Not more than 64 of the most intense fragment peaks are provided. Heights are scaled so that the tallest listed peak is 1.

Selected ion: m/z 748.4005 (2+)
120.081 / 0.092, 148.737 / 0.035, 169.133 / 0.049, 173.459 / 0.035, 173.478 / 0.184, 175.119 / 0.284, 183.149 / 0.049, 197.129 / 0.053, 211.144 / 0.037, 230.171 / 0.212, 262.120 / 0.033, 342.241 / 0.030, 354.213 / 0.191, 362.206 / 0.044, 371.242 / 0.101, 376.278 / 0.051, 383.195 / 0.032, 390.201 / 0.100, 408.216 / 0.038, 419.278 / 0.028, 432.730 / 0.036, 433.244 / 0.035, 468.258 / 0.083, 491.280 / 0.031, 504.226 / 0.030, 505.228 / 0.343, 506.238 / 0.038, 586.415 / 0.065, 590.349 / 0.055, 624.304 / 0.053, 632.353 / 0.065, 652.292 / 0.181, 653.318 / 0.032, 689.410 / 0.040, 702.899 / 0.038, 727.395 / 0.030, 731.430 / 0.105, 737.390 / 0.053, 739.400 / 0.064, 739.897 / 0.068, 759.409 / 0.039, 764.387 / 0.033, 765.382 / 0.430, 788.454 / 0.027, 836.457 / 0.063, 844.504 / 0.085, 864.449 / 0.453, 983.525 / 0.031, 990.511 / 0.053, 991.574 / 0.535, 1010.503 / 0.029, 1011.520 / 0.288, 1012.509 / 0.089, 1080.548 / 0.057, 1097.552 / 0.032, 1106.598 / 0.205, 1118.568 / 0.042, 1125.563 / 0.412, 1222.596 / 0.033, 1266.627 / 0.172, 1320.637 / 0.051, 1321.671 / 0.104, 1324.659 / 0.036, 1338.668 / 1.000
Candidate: [TMT6plex]-C[Carbamidomethyl]DFLVFNPVR (confidence 99%)
Formula: C66[13C]4H107N16[15N]O17S
Bonds covered: 8 of 9
Neutral mass: 1494.786 Da
Specificity: one end was not made by the enzyme
Interpreted peaks: 120.08 (immonium F); 169.13 (internal-PV-CO); 175.12 (y1); 197.13 (internal-PV); 230.17 (cleaved tag); 262.12 (internal-FN); 354.21 (y3-NH3); 362.21 (a1); 371.24 (y3); 390.20 (b1); 468.26 (y4-NH3); 505.23 (b2); 624.30 (a3); 632.35 (y5); 652.29 (b3); 737.39 (a4); 739.40 (precursor-H2O²⁺); 739.90 (precursor-H2O²⁺+i); 765.38 (b4); 836.46 (a5); 844.50 (y7); 864.45 (b5); 983.53 (a6); 991.57 (y8); 1011.52 (b6); 1106.60 (y9); 1125.56 (b7); 1321.67 (b9)

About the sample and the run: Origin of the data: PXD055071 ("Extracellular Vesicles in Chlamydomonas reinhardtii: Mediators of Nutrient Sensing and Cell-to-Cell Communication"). Organism of origin: Chlamydomonas reinhardtii. Conditions of this sample: material: extracellular vesicles from culture medium. The sample was digested using trypsin. Instrument = Orbitrap Fusion; fragmentation = HCD.